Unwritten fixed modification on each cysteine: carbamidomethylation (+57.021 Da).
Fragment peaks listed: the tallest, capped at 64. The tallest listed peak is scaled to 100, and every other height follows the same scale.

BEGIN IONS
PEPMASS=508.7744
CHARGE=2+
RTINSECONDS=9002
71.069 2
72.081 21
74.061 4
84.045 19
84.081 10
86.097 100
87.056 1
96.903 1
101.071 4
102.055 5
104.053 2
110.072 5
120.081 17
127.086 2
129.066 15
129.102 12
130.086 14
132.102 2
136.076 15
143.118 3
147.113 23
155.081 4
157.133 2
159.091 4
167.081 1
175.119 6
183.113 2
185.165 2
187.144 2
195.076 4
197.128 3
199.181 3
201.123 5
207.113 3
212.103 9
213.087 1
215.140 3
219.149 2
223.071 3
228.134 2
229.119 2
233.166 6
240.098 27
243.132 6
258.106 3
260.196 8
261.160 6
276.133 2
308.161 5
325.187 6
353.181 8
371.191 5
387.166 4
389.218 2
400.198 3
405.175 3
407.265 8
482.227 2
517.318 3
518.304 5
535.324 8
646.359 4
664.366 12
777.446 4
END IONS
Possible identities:
* [-17.0265]-QQIEQFIK | high, 99%
Modifications: cyclisation to pyroglutamate on the N-terminus; Calculated monoisotopic mass: 1015.5338 Da; Intensity explained: 71%; Precursor neutral mass: 1015.534 Da
Assignments: 147.113: y1+, 260.196: y2+, 407.265: y3+, 535.324: y4+, 664.366: y5+, 777.446: y6+, 240.098: b2+, 353.181: b3+, 482.227: b4+, 129.102: y1-H2O+, 130.086: y1-NH3+, 646.359: y5-H2O+, 223.071: b2-NH3+, 84.045: a1+, 212.103: a2+, 325.187: a3+, 215.140: int IE-CO, 233.166: int FI-CO, 243.132: int IE, 258.106: int EQ, 261.160: int FI, 276.133: int QF, 371.191: int QIE, 387.166: int EQF-H2O, 389.218: int QFI, 405.175: int EQF, 84.081: imm(K-NH3), 86.097: imm(L/I), 101.071: imm(Q), 102.055: imm(E), 120.081: imm(F)

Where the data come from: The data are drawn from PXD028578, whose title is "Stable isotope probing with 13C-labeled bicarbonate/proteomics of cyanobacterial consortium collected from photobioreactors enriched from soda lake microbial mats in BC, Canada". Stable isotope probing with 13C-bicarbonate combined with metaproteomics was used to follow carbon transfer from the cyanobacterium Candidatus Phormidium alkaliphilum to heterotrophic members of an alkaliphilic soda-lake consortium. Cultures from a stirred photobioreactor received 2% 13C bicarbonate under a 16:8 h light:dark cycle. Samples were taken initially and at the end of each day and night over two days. Recorded for this sample: organism: cyanobacterial consortium (Candidatus Phormidium alkaliphilum with heterotrophic bacteria); material: cell pellet; treatment: 13C-bicarbonate (2% 13C); setting: stirred photobioreactor, 16:8 h light:dark. The protease here was trypsin. The instrument was Q Exactive, and the fragmentation method was HCD.